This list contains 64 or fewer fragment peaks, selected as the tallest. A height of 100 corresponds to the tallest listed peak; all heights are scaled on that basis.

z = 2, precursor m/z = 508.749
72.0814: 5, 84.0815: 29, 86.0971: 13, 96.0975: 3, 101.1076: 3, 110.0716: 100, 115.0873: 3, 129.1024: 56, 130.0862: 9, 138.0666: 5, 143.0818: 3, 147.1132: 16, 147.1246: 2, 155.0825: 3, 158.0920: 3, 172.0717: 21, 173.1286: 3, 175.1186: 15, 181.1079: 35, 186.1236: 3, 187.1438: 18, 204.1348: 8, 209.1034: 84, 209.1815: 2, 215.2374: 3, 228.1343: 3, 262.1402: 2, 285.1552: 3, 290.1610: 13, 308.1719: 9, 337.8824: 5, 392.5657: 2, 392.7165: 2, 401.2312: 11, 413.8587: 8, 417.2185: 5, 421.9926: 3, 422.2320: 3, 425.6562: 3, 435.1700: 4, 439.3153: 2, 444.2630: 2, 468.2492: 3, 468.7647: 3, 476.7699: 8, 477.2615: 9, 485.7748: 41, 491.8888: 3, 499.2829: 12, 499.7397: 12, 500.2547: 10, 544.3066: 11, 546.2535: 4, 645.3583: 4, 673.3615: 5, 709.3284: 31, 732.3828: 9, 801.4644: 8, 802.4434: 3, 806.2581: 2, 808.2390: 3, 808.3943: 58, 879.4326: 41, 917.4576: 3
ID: HAVYENQR
ID confidence: high
Alternatives: none close
Elemental formula: C43H65N15O14
Share of listed intensity explained: 51%
Cleavages seen: 5 of 7
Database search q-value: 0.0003
Observed mass: 1015.483 Da
Order not shown by the fragments: Y4-E5, N6-Q7
Peaks accounted for: y1 175.1186 | y3 417.2185 | y5 709.3284 | y6 808.3943 | y7 879.4326 | b2 209.1034 | b3 308.1719 | y1-NH3 158.0920 | b3-H2O 290.1610 | a2 181.1079 | prec-H2O++ 499.7397 | imm(V) 72.0814 | imm(H) 110.0716

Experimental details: Digestion enzyme: trypsin.